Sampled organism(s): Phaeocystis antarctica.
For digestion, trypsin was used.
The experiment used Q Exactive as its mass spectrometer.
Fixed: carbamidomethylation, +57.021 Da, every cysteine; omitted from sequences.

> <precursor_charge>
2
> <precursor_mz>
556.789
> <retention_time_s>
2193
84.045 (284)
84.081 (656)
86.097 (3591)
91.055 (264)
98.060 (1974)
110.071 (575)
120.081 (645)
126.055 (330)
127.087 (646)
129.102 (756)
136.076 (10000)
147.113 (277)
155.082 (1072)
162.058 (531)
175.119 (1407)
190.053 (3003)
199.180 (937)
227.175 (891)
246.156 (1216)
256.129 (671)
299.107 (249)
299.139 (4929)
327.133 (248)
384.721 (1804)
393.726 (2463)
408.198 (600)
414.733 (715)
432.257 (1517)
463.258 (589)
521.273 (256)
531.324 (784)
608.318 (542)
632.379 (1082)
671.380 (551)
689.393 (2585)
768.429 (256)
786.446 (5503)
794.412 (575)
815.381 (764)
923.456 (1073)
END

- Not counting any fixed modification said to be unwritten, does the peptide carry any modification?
  No, there is none to report.

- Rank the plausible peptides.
  YYPGTVSGIR - 99%

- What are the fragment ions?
  136.08 is immonium Y, 786.45 is y8, 299.14 is a2, 86.10 is immonium L/I, 689.39 is y7, 393.73 is y8^2, 384.72 is y8-18^2, 432.26 is y4, 175.12 is y1, 155.08 is int PG, 531.32 is y5, 256.13 is int PGT, 127.09 is int PG-28, 671.38 is y7-18, 768.43 is y8-18, 327.13 is b2